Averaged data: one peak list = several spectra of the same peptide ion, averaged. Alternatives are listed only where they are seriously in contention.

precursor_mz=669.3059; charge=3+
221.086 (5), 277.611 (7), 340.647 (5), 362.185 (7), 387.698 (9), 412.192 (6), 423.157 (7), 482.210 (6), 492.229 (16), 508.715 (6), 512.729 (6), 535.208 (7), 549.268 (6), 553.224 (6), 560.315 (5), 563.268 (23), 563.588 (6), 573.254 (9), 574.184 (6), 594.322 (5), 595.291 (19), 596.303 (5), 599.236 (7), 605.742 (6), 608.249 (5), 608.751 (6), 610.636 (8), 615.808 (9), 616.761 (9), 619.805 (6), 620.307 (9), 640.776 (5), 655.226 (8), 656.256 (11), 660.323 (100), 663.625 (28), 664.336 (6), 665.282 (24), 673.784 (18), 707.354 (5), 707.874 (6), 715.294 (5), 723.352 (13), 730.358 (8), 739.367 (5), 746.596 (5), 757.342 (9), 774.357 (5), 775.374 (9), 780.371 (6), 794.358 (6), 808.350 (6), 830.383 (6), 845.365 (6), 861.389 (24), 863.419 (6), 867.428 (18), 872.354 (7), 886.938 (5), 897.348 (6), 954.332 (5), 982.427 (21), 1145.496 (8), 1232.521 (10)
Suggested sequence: VMHNLQGSDYSNPATSER, probability 99%
PTMs: none
Molecular formula: C82H128N26O31S
Calculated mass: 2004.8960 Da
Share of listed intensity explained: 59%
Stretches of unproven order: V1-N4, S8-D9, S16-R18
Annotation:
660.323 → y6
663.625 → precursor-NH3+++
665.282 → b12-NH3++
861.389 → y8
563.268 → y5
982.427 → b9
595.291 → b5
673.784 → b12++
492.229 → y4
723.352 → b6
1232.521 → b11
573.254 → b10++
616.761 → b11++
757.342 → y7-NH3
1145.496 → b10
362.185 → b6++
608.751 → b11-NH3++ 13C
482.210 → b4
780.371 → b7
808.350 → b15++
512.729 → y9++
608.249 → b11-NH3++
596.303 → b5 13C
774.357 → y7

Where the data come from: The sample material stems from Zea mays. The method of fragmentation was CID.